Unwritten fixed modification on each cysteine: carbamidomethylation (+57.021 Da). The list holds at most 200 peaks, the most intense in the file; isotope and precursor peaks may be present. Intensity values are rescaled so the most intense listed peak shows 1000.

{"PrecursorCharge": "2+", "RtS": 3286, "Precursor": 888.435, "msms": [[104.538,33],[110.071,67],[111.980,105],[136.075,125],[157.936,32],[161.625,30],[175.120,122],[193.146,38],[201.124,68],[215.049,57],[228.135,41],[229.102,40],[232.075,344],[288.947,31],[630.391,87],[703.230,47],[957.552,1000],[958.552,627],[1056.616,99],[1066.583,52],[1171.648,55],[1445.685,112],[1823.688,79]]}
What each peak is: 175.120 y1 +R; 630.391 y6; 957.552 y9 +PMV; 1056.616 y10 +V; 232.075 b2 +AC; 229.102 PM internal; 958.552 y9 M+1
Suggested sequence: ACVDCNVPMVLAGTIR
ID confidence: 90%
Modifications: only the fixed ones | Calculated monoisotopic mass: 1774.8528 Da | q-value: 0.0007 | From protein: LOR/SDH bifunctional protein (TPE_0505, S6A2V6) | Position in protein: 249-264 | Observed mass: 1774.855 Da | Residues whose order the peaks leave open: A1-C2, V3-N6, P8-V10, L11-I15

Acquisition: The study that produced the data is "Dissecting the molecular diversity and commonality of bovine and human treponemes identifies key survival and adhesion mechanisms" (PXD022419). The sample: organism: Treponema pedis; material: cell pellet. Digestion of the proteins employed trypsin. MS used: Q Exactive.